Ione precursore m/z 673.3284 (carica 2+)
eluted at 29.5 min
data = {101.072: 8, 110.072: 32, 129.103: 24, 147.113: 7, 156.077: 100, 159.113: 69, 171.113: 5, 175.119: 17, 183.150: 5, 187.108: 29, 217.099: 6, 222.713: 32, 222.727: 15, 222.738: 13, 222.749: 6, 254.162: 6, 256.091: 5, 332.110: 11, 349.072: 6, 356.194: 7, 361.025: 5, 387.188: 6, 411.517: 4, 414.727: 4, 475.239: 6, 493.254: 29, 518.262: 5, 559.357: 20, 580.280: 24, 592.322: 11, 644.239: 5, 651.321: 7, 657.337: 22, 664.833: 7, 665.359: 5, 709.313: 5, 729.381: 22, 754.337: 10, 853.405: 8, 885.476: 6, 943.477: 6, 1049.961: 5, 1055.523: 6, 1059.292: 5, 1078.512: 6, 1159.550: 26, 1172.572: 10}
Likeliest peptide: SVSEDVHVHSLH
Match confidence: very strong, 99%
Chemical formula: C57H88N18O20; Calculated mass: 1344.6422 Da; Neutral mass: 1344.642 Da; Order taken from the database: S1-V2, S3-E4, S10-L11
Marked peaks: 110.07: Imm-H, 156.08: y1+, 159.11: a2+, 187.11: b2+, 332.11: int. SED, 356.19: y3+, 414.73: y7++, 475.24: y4-H2O+, 493.25: y4+, 580.28: y10++, 592.32: y5+, 729.38: y6+, 754.34: b7+, 853.41: b8+, 943.48: y8+, 1159.55: y10+, 1172.57: b11-H2O+

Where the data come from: The sample derives from Homo sapiens. Experimental condition: material: bladder tissue; method: LC-MS/MS, Q Exactive HF. MS2 fragmentation method: HCD.